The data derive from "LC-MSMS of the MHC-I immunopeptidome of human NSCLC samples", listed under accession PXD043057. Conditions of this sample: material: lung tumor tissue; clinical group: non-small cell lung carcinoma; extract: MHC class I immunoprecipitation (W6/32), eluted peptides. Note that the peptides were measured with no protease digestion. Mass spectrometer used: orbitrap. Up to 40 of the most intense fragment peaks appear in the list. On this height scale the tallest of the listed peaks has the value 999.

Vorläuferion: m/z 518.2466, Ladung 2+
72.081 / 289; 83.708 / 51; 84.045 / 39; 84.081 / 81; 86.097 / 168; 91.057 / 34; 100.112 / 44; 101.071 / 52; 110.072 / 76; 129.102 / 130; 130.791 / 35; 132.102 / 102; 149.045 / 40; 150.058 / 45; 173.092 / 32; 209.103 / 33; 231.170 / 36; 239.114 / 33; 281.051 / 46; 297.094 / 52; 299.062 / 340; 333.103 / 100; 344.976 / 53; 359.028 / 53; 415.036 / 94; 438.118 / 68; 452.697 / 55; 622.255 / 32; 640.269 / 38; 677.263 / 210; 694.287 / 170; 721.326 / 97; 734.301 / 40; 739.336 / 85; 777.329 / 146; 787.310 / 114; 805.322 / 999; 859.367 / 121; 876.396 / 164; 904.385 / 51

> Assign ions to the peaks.
72.081 V immonium; 84.045 Q-NH3 immonium; 86.097 L/I immonium; 101.071 Q immonium; 110.072 H immonium; 132.102 y1; 209.103 b2; 231.170 y2; 239.114 internal HT; 452.697 b8^2; 677.263 b6; 777.329 a7; 787.310 b7-H2O; 805.322 b7; 876.396 a8; 904.385 b8

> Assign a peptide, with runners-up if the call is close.
AHDHTDQVI 98%

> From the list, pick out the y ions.
y1 and y2.